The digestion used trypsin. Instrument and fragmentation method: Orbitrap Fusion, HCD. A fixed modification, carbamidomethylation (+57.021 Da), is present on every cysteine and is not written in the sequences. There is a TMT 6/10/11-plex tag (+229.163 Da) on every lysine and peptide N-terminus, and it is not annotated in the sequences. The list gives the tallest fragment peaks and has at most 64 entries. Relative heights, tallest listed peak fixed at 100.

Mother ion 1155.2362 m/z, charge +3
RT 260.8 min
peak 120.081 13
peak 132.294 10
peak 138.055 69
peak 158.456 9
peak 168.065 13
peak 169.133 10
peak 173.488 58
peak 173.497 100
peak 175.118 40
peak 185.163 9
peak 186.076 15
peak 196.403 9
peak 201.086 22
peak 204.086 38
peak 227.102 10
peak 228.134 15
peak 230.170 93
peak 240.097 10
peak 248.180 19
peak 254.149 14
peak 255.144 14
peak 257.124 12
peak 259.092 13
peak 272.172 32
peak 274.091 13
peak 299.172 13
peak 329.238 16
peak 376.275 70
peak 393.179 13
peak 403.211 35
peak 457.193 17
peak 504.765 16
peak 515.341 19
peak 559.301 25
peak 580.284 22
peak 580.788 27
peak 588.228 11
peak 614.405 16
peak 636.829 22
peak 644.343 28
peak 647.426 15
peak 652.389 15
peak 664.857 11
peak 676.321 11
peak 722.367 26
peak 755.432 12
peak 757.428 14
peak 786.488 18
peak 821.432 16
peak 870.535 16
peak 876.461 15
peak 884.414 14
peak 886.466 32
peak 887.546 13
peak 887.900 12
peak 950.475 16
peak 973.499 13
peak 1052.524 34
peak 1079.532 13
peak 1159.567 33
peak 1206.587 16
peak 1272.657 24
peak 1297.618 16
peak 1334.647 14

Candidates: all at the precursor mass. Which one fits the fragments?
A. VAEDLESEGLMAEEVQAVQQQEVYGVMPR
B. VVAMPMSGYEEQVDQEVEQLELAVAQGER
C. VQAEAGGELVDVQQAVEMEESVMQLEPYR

A

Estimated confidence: very high, 99%
Identified fragments: 175.118 y(1) | 230.170 intact tag | 255.144 y(2)-NH3 | 272.172 y(2) | 299.172 VQA internal | 329.238 b(1) | 403.211 y(3) | 559.301 y(5) | 644.343 b(4) | 722.367 y(6) | 757.428 b(5) | 821.432 y(7) | 886.466 b(6) | 950.475 y(8) | 973.499 b(7) | 1159.567 b(9) | 1206.587 y(10) | 1272.657 b(10) | 1334.647 y(11)